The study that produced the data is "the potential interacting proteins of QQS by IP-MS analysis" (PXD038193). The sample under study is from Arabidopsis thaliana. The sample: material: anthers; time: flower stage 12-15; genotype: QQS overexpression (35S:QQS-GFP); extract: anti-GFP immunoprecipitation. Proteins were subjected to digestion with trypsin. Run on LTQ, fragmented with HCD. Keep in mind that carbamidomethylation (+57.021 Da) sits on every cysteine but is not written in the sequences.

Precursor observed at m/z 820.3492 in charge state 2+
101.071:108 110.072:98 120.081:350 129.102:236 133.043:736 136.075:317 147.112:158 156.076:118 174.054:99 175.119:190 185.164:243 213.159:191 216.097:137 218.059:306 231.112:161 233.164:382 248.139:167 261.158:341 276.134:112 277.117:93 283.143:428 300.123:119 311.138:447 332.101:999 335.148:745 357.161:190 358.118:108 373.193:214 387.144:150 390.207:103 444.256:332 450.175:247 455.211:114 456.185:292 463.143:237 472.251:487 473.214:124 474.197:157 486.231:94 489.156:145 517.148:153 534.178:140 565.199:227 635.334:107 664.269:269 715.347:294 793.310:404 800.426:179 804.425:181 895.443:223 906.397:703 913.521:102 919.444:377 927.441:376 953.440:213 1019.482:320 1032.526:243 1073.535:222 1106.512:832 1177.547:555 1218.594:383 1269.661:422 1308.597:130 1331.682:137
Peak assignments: a(1) at 133.043 | y(1) at 175.119 | b(2) at 218.059 | b(3) at 332.101 | y(2) at 335.148 | y(3) at 450.175 | b(4) at 463.143 | b(5)-NH3 at 517.148 | b(5) at 534.178 | y(4) at 565.199 | y(5) at 664.269 | y(6) at 793.310 | y(7) at 906.397 | y(8) at 1019.482 | y(9) at 1106.512 | y(10) at 1177.547 | y(11) at 1308.597
Top hit: CGNMASILEVDDCR
Confidence: 0.99
Other contenders: none
Modified residues: only the fixed ones | Elemental formula: C63H106N20O25S3 | Theoretical neutral mass: 1638.6800 Da | Mass error: +2.3 ppm | Intensity explained: 41% | Stretches of unproven order: C1-G2